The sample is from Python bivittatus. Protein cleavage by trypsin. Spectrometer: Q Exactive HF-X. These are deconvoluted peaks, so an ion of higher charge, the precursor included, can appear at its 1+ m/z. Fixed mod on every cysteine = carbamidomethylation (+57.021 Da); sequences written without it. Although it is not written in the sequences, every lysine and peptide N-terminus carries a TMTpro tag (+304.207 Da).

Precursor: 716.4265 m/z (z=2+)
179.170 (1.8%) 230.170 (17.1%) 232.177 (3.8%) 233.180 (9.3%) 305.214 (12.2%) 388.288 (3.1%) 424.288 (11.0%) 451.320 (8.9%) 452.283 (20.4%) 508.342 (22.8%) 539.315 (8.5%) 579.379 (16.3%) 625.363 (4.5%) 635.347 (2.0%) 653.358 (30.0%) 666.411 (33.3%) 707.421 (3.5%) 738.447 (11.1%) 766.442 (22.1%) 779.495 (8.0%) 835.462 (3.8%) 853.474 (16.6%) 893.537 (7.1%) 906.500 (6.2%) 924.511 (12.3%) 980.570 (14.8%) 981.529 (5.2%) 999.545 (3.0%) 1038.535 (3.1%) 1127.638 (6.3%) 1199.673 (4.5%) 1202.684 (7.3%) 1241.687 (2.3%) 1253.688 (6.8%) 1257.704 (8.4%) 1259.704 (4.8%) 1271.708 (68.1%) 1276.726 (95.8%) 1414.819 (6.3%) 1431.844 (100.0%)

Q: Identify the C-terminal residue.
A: K, that is, lysine.

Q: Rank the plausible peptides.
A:
1. FSNISAGK (prob. 0.99)

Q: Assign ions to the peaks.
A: {"parent+": 1431.844, "y4+": 666.411, "b3+": 653.358, "y2+": 508.342, "b4+": 766.442, "b1+": 452.283, "b5+": 853.474, "y3+": 579.379, "y7+": 980.570, "b6+": 924.511, "cleaved tag": 305.214, "a4+": 738.447, "a1+": 424.288, "y1+": 451.320, "b2+": 539.315, "y5+": 779.495, "y6+": 893.537, "b6-H2O+": 906.500, "b7+": 981.529, "a3+": 625.363, "b5-H2O+": 835.462, "parent-H2O++": 707.421, "b3-H2O+": 635.347}

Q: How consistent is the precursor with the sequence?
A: The theoretical m/z is 716.4262, which gives an error of +0.4 ppm.

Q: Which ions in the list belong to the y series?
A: y1, y2, y3, y4, y5, y6 and y7.